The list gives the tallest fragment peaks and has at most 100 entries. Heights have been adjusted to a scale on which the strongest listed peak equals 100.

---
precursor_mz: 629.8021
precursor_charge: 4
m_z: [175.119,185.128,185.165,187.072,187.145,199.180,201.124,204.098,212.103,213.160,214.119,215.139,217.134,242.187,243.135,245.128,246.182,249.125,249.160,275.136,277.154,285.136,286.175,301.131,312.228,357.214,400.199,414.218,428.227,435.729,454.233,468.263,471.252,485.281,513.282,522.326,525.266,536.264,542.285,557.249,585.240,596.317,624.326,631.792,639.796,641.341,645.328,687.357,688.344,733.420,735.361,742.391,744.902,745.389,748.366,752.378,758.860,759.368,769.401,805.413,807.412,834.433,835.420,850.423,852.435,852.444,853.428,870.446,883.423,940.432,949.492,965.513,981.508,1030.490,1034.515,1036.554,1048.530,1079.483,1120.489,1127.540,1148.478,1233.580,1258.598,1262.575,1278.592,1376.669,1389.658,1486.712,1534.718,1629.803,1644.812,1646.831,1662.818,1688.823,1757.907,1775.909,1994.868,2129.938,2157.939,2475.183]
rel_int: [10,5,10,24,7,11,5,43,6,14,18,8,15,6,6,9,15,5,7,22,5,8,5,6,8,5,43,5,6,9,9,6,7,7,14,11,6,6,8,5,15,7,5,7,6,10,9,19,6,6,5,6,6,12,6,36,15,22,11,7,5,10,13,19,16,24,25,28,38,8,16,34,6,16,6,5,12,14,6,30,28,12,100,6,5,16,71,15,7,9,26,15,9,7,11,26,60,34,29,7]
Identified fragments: y(2) = 246.182, y(4) = 522.326, y(6) = 752.378, y(7) = 883.423, y(8) = 1030.490, y(9) = 1127.540, b(2) = 285.136, b(4) = 585.240, b(8) = 1148.478, b(10) = 1389.658, b(11) = 1486.712, b(14)²⁺ = 940.432, b(15) = 1994.868, b(16) = 2157.939, b(16)²⁺ = 1079.483, y(6)-NH3 = 735.361, a(4) = 557.249, a(8) = 1120.489, a(16) = 2129.938, precursor²⁺ = 1258.598
Top candidate: HFNE[Carbamidomethyl]YRDELKPFMDDYLVK
P(correct): 0.35
Next best: [Carbamidomethyl]-HFNEYRDELKPFMDDYLVK (0.15); HFNEYRDE[Carbamidomethyl]LKPFMDDYLVK (0.10); H[Carbamidomethyl]FNEYRDELKPFMDDYLVK (0.05)

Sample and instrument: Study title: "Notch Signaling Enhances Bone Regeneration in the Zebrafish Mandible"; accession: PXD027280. The sample was prepared from Danio rerio. Sample conditions: material: regenerating mandible tissue. The proteins underwent trypsin digestion. Spectrometer: Q Exactive HF. These are deconvoluted peaks, so an ion of higher charge, the precursor included, can appear at its 1+ m/z.